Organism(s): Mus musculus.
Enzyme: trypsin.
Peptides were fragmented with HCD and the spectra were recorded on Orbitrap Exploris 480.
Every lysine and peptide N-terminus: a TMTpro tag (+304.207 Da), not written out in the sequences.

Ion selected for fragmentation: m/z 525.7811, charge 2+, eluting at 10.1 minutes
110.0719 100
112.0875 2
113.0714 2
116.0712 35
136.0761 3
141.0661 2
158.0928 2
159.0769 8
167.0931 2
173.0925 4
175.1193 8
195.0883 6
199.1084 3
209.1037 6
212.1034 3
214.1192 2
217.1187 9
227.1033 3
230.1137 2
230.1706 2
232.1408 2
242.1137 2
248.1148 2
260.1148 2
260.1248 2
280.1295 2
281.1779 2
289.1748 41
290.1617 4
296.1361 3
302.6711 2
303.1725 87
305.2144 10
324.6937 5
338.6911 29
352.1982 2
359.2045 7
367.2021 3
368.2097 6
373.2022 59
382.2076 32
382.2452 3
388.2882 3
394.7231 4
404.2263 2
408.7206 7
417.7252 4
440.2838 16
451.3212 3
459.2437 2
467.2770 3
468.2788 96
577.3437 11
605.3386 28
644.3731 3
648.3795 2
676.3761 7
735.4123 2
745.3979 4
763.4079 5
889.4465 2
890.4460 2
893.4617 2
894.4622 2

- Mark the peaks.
  110.0719 is imm(H), 468.2788 is b_1, 373.2022 is b_4-H2O 2+, 116.0712 is y_1, 382.2076 is b_4 2+, 605.3386 is b_2, 440.2838 is a_1, 577.3437 is a_2, 305.2144 is cleaved tag, 217.1187 is y_2, 159.0769 is internal-AS, 676.3761 is b_3, 408.7206 is b_5-H2O 2+, 209.1037 is internal-HA, 763.4079 is b_4, 417.7252 is b_5 2+, 173.0925 is internal-AT, 745.3979 is b_4-H2O, 199.1084 is y_2-H2O, 136.0761 is imm(Y), 296.1361 is internal-HAS, 212.1034 is internal-ASA-H2O, 242.1137 is internal-SAT-H2O, 648.3795 is a_3, 230.1137 is internal-ASA, 260.1248 is internal-SAT, 735.4123 is a_4, 141.0661 is internal-AS-H2O, 459.2437 is b_6-H2O 2+

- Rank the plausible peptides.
  YHASATP (0.98)

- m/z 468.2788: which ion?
  You are looking at b_1 at m/z 468.2788, which corresponds to the first residue (Y), charge 1+.